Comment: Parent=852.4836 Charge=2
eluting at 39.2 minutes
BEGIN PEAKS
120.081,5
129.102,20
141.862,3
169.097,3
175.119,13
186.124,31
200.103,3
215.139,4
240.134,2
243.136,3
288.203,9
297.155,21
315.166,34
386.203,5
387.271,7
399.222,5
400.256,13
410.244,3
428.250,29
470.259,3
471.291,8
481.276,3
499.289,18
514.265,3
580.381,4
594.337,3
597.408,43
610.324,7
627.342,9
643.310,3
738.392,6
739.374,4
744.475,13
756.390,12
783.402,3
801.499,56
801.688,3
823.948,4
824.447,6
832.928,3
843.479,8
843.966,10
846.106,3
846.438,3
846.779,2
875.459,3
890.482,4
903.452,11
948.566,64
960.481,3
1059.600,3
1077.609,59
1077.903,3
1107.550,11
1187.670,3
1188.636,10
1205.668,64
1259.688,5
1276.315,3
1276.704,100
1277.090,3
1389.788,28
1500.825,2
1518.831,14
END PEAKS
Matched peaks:
  175.119 y1
  288.203 y2
  387.271 y3
  597.408 y5
  744.475 y6
  801.499 y7
  948.566 y8
  1077.609 y9
  1205.668 y10
  1276.704 y11
  1389.788 y12
  1518.831 y13
  186.124 b2
  315.166 b3
  428.250 b4
  499.289 b5
  627.342 b6
  756.390 b7
  903.452 b8
  960.481 b9
  1107.550 b10
  580.381 y5-NH3
  1059.600 y9-H2O
  1188.636 y10-NH3
  594.337 y10-H2O^2
  1259.688 y11-NH3
  1500.825 y13-H2O
  169.097 b2-NH3
  297.155 b3-H2O
  410.244 b4-H2O
  481.276 b5-H2O
  610.324 b6-NH3
  400.256 a4
  471.291 a5
  875.459 a8
  843.479 prec-H2O^2
  843.966 prec-NH3^2
  200.103 int AQ
  215.139 int EI-CO
  243.136 int EI
  120.081 imm. F
Putative IDs:
- GKEIAQEFGFPLVIR [0.99]
Mods: none
Calculated monoisotopic mass: 1702.9406 Da
Error: +7.0 ppm
Matched intensity: 88%
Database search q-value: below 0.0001
Protein: Carbamoyl-phosphate synthase, large subunit (Celly_0164, F0RGH4)
Protein's organism: Cellulophaga lytica
Precursor neutral mass: 1702.953 Da
Residues whose order the peaks leave open: G1-K2, P11-L12

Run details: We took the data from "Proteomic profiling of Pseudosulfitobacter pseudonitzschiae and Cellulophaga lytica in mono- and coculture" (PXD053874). The study's record names Cellulophaga lytica and Pseudosulfitobacter pseudonitzschiae. The peptides result from digestion with trypsin. Note that the data were acquired on Orbitrap Exploris 480 with HCD fragmentation.